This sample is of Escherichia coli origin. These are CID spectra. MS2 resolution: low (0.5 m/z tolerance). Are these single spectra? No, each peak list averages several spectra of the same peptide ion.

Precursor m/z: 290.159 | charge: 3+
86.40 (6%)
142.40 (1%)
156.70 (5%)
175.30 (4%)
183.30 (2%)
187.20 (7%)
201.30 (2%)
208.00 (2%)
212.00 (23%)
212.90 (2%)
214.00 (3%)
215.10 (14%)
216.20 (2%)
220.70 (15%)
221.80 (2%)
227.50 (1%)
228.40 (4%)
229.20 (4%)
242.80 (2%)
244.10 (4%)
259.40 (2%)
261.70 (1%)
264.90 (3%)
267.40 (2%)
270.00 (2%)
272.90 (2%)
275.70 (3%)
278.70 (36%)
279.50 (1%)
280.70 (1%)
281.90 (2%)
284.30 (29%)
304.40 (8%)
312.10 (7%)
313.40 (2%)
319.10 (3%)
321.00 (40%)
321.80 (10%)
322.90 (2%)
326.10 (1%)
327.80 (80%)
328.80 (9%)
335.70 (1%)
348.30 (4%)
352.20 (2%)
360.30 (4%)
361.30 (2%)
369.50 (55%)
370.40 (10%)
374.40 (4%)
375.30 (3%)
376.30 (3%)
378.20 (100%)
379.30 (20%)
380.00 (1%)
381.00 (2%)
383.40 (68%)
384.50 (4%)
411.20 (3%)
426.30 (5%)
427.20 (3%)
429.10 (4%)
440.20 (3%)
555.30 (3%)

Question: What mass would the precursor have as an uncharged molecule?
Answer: With 1.00728 as the proton mass, (m/z − 1.00728) × 3 = 867.455 Da.

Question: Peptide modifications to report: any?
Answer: None.

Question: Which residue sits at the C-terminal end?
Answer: Arginine [R].

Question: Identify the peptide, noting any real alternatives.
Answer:
1) LTVDQHR: secure, 99%

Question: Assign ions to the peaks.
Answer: 215.10 b2 or b4(2+), 220.70 y3(2+), 284.30 prec-H2O(3+), 312.10 y2, 327.80 y5(2+), 378.20 y6(2+), 429.10 b4, 440.20 y3, 555.30 y4

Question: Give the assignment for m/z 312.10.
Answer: The ion y2 gives the peak at m/z 312.10; it corresponds to the last 2 residues (HR), charge 1+.